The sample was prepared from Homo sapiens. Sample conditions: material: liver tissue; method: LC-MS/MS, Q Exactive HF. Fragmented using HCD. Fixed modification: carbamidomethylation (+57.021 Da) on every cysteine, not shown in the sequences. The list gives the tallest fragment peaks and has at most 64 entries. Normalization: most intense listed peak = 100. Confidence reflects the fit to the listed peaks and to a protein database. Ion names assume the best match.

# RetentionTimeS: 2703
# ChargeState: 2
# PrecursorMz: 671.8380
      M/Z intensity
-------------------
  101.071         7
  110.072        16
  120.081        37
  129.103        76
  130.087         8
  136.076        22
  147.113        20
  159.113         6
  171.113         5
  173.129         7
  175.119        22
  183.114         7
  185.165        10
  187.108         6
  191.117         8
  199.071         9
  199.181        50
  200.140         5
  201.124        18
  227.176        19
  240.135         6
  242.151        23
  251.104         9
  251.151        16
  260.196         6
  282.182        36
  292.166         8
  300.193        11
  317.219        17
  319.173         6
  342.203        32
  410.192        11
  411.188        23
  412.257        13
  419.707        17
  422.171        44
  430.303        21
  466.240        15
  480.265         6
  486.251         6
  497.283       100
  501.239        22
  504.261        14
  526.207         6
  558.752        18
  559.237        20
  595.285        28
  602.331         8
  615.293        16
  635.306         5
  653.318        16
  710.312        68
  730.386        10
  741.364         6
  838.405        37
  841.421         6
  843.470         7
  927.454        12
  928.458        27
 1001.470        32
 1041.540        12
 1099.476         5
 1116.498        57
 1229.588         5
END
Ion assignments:
ion	m/z
y(1)	175.119
y(3)	319.173
y(4)	466.240
y(5)	595.285
y(6)	710.312
y(7)	838.405
y(7)++	419.707
y(8)	1001.470
y(8)++	501.239
y(9)	1116.498
y(9)++	558.752
y(10)	1229.588
y(10)++	615.293
b(2)	227.176
b(3)	342.203
y(9)-NH3	1099.476
a(2)	199.181
YK internal	292.166
imm(F)	120.081
imm(Y)	136.076
Candidate peptides: {"LLDYKDEFSGR": 0.99}
Formula: C60H91N15O20
Monoisotopic mass: 1341.6565 Da
Precursor mass error: +3.7 ppm
Bonds covered: 9 of 10
Protein match: Cytochrome P450 2E1 (CYP2E1, P05181)
Organism: Homo sapiens
Order not shown by the fragments: S9-G10